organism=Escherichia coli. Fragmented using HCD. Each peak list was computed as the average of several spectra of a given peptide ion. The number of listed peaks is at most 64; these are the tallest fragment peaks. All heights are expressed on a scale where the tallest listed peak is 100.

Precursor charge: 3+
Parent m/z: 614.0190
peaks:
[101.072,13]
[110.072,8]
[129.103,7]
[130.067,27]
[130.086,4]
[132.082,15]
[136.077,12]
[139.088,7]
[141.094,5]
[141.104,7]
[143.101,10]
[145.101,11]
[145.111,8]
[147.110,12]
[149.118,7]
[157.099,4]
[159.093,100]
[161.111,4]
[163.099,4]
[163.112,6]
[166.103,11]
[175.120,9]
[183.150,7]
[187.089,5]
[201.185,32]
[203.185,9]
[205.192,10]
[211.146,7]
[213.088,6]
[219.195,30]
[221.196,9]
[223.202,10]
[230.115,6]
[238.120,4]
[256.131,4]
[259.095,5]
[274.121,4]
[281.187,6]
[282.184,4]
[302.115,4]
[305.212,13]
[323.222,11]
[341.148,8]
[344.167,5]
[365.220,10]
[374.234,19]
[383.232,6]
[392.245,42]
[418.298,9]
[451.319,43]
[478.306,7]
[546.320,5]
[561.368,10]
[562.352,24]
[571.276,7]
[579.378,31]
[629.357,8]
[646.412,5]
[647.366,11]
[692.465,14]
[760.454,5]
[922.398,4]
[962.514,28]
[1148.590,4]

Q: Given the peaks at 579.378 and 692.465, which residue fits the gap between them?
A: It works out to 113.087, which fits leucine or isoleucine (L/I) (residue mass 113.084).

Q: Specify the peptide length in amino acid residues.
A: 11 residues in total.

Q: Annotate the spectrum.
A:
ion	m/z
y_1 +K(itraq8)	451.319
y_2 +Q	579.378
y_3 +L	692.465
b_1 +(itraq8)-S	392.245
b_3 +PG	546.320
b_4 +T	647.366
b_5 +L	760.454
b_7 +SD	962.514
b_8 +W	1148.590
y_2-H2O	561.368
y_2-NH3	562.352
b_4-H2O	629.357
internal PGT-H2O	238.120
internal PGT	256.131
internal DW-CO	274.121
internal DW	302.115
internal PGTLSD	571.276
imm Q	101.072
imm W	159.093
intact tag	305.212

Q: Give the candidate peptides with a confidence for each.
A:
- (itraq8)-SPGTLSDWLQK(itraq8), probability 99%